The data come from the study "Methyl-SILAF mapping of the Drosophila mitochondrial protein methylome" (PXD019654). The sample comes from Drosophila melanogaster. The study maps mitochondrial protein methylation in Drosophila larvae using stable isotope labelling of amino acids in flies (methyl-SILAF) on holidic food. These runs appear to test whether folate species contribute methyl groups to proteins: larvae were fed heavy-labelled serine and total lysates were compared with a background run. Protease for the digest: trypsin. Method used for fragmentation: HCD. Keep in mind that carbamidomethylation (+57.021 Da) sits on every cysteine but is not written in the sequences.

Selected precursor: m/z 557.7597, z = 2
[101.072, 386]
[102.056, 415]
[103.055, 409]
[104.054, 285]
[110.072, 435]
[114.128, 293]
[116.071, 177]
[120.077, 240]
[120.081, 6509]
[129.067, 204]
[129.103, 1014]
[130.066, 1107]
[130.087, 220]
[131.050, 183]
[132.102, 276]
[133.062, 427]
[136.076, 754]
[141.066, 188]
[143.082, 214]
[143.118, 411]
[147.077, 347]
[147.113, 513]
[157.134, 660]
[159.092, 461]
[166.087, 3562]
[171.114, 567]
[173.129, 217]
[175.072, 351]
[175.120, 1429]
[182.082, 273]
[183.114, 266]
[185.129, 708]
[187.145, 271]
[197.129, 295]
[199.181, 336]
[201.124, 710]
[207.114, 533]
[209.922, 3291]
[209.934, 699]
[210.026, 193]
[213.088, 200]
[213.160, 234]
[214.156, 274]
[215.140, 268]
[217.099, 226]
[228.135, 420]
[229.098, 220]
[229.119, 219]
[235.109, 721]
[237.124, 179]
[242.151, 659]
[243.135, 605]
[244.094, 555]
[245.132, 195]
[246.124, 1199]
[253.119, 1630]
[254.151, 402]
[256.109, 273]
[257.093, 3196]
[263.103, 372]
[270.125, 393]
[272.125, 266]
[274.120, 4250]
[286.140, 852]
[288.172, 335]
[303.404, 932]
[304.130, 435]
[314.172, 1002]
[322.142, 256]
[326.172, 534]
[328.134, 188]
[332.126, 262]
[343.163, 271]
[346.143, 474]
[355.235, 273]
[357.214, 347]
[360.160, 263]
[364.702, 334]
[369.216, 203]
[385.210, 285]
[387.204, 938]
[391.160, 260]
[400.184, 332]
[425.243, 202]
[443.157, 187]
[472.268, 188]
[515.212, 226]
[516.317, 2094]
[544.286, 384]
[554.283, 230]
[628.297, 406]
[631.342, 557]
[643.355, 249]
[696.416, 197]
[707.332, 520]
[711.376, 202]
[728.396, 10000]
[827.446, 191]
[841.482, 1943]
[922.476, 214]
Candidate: IGDVQDFSSF 0.80; else anything else 0.20
Precursor neutral mass: 1113.505 Da
Matched peaks:
imm(Q) 101.072
imm(F) 120.081
a2 143.118
y1 166.087
b2 171.114
y2-H2O 235.109
y2 253.119
internal GDV 272.125
b3 286.140
y3-H2O 322.142
internal DVQ 343.163
a4 357.214
b4 385.210
internal QDF 391.160
internal GDVQ 400.184
b6 628.297